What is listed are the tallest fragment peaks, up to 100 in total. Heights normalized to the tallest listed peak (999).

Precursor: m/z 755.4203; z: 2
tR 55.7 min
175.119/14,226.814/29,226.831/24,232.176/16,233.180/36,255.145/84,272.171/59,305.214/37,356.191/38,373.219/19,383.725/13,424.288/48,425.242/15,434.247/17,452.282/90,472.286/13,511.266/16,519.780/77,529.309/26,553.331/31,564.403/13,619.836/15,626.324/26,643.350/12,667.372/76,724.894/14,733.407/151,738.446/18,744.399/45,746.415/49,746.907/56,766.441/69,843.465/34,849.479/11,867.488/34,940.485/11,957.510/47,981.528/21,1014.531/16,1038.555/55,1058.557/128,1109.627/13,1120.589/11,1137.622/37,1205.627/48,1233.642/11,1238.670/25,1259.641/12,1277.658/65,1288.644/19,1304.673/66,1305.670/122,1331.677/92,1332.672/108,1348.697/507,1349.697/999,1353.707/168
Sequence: [+304.2071]-FTNVTNGVTPR, 99%
Calculated mass: 1508.8272 Da
Mass error: -0.8 ppm
Intensity explained: 32%
Bonds covered: 10 of 10
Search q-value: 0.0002
Order not shown by the fragments: none
Identified fragments: 1058.557: y10 | 452.282: b1 | 255.145: y2-NH3 | 667.372: b3 | 766.441: b4 | 272.171: y2 | 746.907: prec-NH3 2+ | 1038.555: b7 | 746.415: prec-H2O 2+ | 424.288: a1 | 957.510: y9 | 744.399: y7 | 356.191: y3-NH3 | 305.214: tag ion | 1137.622: b8 | 843.465: y8 | 867.488: b5 | 553.331: b2 | 529.309: y5 | 626.324: y6-NH3 | 1238.670: b9 | 981.528: b6 | 373.219: y3 | 738.446: a4 | 175.119: y1 | 1109.627: a8 | 472.286: y4 | 643.350: y6 | 940.485: y9-NH3 | 849.479: b5-H2O | 1120.589: b8-NH3

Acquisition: Digestion protease: trypsin. Instrument = Orbitrap Fusion Lumos.